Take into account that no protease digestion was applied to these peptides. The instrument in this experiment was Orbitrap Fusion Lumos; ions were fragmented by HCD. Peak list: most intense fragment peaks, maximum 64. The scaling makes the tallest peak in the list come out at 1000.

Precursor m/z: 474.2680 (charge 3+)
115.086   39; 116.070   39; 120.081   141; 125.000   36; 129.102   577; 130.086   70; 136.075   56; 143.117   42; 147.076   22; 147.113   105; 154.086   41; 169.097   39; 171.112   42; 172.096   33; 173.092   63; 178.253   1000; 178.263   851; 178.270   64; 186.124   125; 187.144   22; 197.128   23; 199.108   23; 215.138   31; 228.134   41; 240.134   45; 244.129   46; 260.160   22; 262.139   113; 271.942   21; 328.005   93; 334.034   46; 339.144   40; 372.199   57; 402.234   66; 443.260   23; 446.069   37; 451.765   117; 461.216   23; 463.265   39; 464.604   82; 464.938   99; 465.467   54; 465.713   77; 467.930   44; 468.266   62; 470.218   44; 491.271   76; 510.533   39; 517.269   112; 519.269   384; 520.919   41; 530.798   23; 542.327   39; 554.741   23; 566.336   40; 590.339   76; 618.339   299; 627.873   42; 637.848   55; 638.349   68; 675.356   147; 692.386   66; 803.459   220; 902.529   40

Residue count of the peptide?
Length: 14 residues.

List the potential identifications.
RAGSFVGKVSAVDK
Reliability: confident

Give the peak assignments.
129.102	y1-H2O
519.269	b5
618.339	b6
803.459	b8
675.356	b7
120.081	imm(F)
451.765	b9++
262.139	y2
147.113	y1
491.271	a5
590.339	a6
130.086	y1-NH3
638.349	b13++ M+1
402.234	b8++
468.266	precursor-H2O+++
372.199	b4
637.848	b13++
244.129	y2-H2O
902.529	b9
530.798	b11++
443.260	y9-NH3++

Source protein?
Protocadherin Fat 4 (FAT4, Q6V0I7), residues 1114 to 1127.

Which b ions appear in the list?
b4, b5, b6, b7, b8, b9, b11 and b13.

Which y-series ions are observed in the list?
y1 and y2.

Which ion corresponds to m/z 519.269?
m/z: 519.269 | Ion: b5 | Description: the first 5 residues (RAGSF), charge 1+